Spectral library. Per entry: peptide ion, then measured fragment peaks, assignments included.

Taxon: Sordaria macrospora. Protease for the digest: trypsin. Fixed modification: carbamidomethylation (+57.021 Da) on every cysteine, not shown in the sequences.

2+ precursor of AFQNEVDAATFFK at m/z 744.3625
120.076 (619) 126.430 (27)
126.449 (33) 126.472 (40)
127.205 (25) 129.102 (159) [y1-18]
130.087 (66) [y1-17] 136.075 (102)
139.807 (26) 147.113 (205) [y1]
165.103 (33) 169.098 (30)
175.119 (56) 181.062 (40)
182.993 (28) 183.113 (33)
191.118 (944) [a2] 198.089 (32)
219.112 (403) [b2] 221.129 (52)
225.099 (45) 226.080 (219) [int. NE-18]
229.117 (37) [int. EV] 243.108 (124) [int. QN]
244.092 (126) [int. NE] 249.126 (42)
276.135 (152) [int. FQ] 279.133 (822)
294.180 (370) [y2] 338.096 (51)
347.170 (88) [b3] 354.141 (55) [int. QNE-18]
355.125 (150) 372.152 (64) [int. QNE]
391.155 (44) 426.200 (44)
441.252 (282) [y3] 444.188 (40) [b4-17]
454.194 (54) 488.212 (62)
542.299 (400) [y4] 545.236 (44)
556.210 (46) 590.256 (94) [b5]
613.335 (286) [y5] 626.302 (212) [y11-18(2+)]
684.371 (574) [y6] 799.399 (999) [y7]
880.448 (53) [y8-18] 898.467 (729) [y8]
940.461 (47) 1009.481 (90)
1027.510 (411) [y9] 1124.516 (142) [y10-17]
1141.555 (818) [y10] 1252.566 (306)
1269.588 (57)
Reliability: 0.99